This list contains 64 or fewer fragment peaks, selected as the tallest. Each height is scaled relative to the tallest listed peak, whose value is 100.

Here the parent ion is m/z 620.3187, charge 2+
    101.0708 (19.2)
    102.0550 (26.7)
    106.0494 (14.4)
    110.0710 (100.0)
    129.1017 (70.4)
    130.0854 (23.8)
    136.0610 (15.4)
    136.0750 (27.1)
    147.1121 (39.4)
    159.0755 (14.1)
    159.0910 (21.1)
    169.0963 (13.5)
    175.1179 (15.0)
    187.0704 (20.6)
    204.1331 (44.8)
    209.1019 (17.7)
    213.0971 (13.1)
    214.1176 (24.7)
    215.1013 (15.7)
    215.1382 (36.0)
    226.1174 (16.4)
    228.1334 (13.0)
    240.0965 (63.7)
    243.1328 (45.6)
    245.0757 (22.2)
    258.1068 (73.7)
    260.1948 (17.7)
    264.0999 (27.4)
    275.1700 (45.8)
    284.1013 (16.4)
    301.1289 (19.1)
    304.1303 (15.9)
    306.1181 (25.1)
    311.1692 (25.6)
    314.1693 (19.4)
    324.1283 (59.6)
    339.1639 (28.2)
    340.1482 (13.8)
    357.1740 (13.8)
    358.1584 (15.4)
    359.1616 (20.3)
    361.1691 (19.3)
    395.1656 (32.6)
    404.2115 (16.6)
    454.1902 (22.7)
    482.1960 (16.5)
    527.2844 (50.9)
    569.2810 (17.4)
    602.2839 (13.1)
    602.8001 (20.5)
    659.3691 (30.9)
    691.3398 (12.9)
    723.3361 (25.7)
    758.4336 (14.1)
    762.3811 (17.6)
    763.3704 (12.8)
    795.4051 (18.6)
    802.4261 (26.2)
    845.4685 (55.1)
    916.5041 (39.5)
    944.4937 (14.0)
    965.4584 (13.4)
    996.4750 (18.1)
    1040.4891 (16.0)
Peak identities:
| m/z | ion |
|---|---|
| 147.1121 | y1 |
| 204.1331 | y2 |
| 275.1700 | y3 |
| 404.2115 | y4 |
| 659.3691 | y7 |
| 758.4336 | y8 |
| 845.4685 | y9 |
| 916.5041 | y10 |
| 527.2844 | y11(2+) |
| 187.0704 | b2 |
| 324.1283 | b3 |
| 395.1656 | b4 |
| 482.1960 | b5 |
| 723.3361 | b8 |
| 965.4584 | b10 |
| 129.1017 | y1-18 |
| 130.0854 | y1-17 |
| 306.1181 | b3-18 |
| 159.0755 | a2 |
| 240.0965 | int EAG-18 |
| 258.1068 | int EAG |
| 314.1693 | int ALE |
| 102.0550 | imm(E) |
| 110.0710 | imm(H) |
Ranking:
  GEHASVAALEAGK, very strong
PTMs: none
Elemental formula: C52H86N16O19
Calculated monoisotopic mass: 1238.6255 Da
Mass error: -2.2 ppm
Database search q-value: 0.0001
From protein: 3-ketoacyl-CoA thiolase, mitochondrial-like (LOC116307168, A0A6P8J7X2)
Location: 33-45
Observed mass: 1238.623 Da

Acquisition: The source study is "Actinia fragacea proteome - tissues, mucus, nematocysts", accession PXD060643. Sampled organism(s): Actinia fragacea. The sample: extract: SDT buffer protein extract, trypsin digest. Proteins were subjected to digestion with trypsin. MS instrument: Q Exactive HF | fragmentation: HCD.